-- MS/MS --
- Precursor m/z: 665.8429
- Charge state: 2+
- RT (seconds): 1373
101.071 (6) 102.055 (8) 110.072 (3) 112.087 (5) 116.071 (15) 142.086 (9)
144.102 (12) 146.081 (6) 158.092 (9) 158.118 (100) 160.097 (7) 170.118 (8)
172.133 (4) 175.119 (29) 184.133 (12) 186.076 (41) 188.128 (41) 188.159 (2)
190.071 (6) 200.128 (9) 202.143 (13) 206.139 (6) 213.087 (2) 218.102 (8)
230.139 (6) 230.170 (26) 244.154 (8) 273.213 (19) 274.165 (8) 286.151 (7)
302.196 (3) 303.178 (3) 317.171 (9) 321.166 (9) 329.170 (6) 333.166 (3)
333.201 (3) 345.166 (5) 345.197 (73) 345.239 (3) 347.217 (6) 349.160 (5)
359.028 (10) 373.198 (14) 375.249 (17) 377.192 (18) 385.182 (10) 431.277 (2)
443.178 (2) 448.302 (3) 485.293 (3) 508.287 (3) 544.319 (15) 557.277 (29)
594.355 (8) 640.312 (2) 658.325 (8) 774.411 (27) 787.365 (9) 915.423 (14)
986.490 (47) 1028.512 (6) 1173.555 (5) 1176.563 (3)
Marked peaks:
101.071 → immonium Q
102.055 → immonium E
112.087 → immonium R-17
158.092 → y1-17
175.119 → y1
230.170 → intact tag
286.151 → y2-17
303.178 → y2
345.197 → b1
443.178 → internal PDTE
544.319 → y4
557.277 → b3
640.312 → b4-18
658.325 → b4
774.411 → y6
787.365 → b5
915.423 → b6
986.490 → y8
1028.512 → b7
Best match: [+229.1629]-DPDTEQLQR
Reliability: 99%
Modified residues: a TMT 6/10/11-plex tag on the N-terminus; Chemical formula: C52[13C]4H92N15[15N]O21; Theoretical neutral mass: 1329.6727 Da; Precursor error: -1.1 ppm; Backbone bonds with an ion: 7 of 8; Neutral mass: 1329.671 Da; Order not shown by the fragments: P2-D3

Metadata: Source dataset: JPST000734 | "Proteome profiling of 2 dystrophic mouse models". Sample source (organism): Mus musculus. Peptides were generated by digestion with trypsin. The instrument in this experiment was Q Exactive; ions were fragmented by HCD.